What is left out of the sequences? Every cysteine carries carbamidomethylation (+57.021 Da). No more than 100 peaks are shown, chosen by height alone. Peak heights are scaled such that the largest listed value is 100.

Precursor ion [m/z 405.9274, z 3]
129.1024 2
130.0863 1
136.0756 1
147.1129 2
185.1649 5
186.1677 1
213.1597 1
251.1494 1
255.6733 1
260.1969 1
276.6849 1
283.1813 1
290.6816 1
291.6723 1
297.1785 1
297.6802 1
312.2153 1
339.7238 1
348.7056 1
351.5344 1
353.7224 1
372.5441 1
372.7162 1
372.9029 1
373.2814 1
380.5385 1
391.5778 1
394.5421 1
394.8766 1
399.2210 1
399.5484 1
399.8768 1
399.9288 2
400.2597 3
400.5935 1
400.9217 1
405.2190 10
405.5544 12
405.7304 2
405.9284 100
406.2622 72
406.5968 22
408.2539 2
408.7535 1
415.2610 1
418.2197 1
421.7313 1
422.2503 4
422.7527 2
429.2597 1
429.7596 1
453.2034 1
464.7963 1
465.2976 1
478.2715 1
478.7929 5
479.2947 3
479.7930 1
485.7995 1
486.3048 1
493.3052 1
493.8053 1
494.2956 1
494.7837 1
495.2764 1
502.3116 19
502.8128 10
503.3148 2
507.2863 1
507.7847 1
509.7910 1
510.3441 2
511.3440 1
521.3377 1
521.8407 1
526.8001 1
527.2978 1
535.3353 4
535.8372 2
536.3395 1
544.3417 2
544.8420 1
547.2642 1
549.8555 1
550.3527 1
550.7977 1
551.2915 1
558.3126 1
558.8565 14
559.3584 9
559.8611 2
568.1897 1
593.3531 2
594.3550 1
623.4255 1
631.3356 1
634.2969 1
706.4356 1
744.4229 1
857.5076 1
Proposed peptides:
* VLSRHLHLLK	0.99
Modifications: none
Molecular formula: C56H98N18O12
Theoretical neutral mass: 1214.7612 Da
Precursor error: -0.6 ppm
Explained intensity: 84%
Cleavages seen: 7 of 9
Residues the ladder does not order: S3-H5
Assignments: 147.11: y_1, 260.20: y_2, 373.28: y_3, 510.34: y_4, 255.67: y_4++, 623.43: y_5, 312.22: y_5++, 502.31: y_8++, 558.86: y_9++, 372.90: y_9+++, 213.16: b_2, 593.35: b_5, 297.18: b_5++, 706.44: b_6, 353.72: b_6++, 422.25: b_7++, 478.79: b_8++, 535.34: b_9++, 129.10: y_1-H2O, 130.09: y_1-NH3, 185.16: a_2, 399.93: p-H2O+++, 405.93: p+++, 251.15: internal HL, 186.17: a_2 iso1, 297.68: b_5++ iso1, 400.26: p-H2O+++ iso1, 400.59: p-H2O+++ iso2, 406.26: p+++ iso1, 406.60: p+++ iso2, 422.75: b_7++ iso1, 479.29: b_8++ iso1, 479.79: b_8++ iso2, 502.81: y_8++ iso1, 503.31: y_8++ iso2, 511.34: y_4 iso1, 535.84: b_9++ iso1, 536.34: b_9++ iso2, 559.36: y_9++ iso1, 559.86: y_9++ iso2, 594.36: b_5 iso1

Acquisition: Conditions of this sample: run type: standard. The data were collected using HCD fragmentation. No biological sample was used; the peptides were synthesised.